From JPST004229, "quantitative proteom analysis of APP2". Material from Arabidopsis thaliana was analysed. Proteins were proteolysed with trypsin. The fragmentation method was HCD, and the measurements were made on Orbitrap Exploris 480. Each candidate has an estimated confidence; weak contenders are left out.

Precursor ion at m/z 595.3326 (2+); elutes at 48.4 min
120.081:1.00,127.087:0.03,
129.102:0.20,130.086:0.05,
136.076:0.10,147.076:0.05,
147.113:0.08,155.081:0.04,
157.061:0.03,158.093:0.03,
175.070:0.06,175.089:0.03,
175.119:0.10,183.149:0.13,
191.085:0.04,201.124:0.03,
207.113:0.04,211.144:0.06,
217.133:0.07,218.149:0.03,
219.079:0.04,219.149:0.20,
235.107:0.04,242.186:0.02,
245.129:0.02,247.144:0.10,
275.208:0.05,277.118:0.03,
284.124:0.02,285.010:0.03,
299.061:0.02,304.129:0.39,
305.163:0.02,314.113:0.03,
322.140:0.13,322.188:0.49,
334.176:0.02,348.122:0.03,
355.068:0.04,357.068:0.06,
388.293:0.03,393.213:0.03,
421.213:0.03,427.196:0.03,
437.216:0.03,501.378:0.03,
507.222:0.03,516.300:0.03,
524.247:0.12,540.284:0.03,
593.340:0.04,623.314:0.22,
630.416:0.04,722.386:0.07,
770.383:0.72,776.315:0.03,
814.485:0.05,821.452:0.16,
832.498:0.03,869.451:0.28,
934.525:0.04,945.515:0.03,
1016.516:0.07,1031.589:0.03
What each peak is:
mz,ion
120.081,immonium F
821.452,y(7)
175.119,y(1)
722.386,y(6)
593.340,y(5)
934.525,y(8)
1031.589,y(9)
516.300,y(9)++
158.093,y(1)-NH3
Matches:
1. GTPIVEFLGTR, probability 99%
Modified residues: none | Calculated monoisotopic mass: 1188.6503 Da | Precursor mass error: +0.3 ppm | Matched intensity: 24% | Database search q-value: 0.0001 | Precursor neutral mass: 1188.651 Da
Apparently also in the isolation window: SSFVFVSDFR, 2+, precursor 595.80. Ions: b(2) 175.070, b(3) 322.140, y(2) 322.188, y(3) 437.216, y(4) 524.247, y(5) 623.314, y(6) 770.383, y(7) 869.451, y(8) 1016.516